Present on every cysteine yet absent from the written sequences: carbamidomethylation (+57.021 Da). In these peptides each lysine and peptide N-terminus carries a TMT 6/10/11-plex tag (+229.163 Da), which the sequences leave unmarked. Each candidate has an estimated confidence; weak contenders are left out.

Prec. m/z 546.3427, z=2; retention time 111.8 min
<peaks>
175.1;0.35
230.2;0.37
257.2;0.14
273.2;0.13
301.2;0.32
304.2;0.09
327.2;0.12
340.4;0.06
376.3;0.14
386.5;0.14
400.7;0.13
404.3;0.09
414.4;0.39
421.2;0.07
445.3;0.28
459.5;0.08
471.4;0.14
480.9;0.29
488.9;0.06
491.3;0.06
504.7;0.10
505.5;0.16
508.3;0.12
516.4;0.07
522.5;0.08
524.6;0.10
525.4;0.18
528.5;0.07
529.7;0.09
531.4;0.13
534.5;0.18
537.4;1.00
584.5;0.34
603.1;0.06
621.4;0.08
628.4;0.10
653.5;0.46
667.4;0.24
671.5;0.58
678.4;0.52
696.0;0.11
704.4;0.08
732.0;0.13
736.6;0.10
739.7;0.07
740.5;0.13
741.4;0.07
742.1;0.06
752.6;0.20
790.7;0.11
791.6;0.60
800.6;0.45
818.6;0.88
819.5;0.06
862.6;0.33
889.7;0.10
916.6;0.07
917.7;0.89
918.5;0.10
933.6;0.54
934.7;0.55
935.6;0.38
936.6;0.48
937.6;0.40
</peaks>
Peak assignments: {"175.1": "y1", "257.2": "y2-NH3", "273.2": "a1", "301.2": "b1", "404.3": "y3-NH3", "414.4": "b2", "421.2": "y3", "471.4": "b3", "491.3": "y4-NH3", "508.3": "y4", "537.4": "precursor-H2O^2", "584.5": "b4", "621.4": "y5", "653.5": "b5-H2O", "671.5": "b5", "678.4": "y6", "791.6": "y7", "800.6": "b6-H2O", "818.6": "b6", "819.5": "b6 iso1", "889.7": "a7", "917.7": "b7", "918.5": "b7 iso1"}
Candidate: ALGLSFVR
ID confidence: near certain
Not ruled out: nothing close
Molecular formula: C48[13C]4H87N12[15N]O12 | Theoretical neutral mass: 1090.6702 Da | Mass error: +0.6 ppm | Explained intensity: 52% | Source protein: 2-(3-amino-3-carboxypropyl)histidine synthase subunit 1 (DPH1, Q9BZG8) | Location: 310-317 | Precursor neutral mass: 1090.671 Da | Order not fixed by the main ion series: none

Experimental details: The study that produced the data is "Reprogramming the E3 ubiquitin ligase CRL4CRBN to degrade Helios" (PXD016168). Sample: Homo sapiens. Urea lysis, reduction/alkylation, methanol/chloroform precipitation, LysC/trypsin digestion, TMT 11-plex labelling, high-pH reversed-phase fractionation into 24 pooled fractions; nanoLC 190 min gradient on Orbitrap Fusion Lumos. Enzyme used for proteolysis: trypsin. Fragment spectra were generated by CID and measured on Orbitrap Fusion Lumos. Fragment tolerance: 0.5 m/z.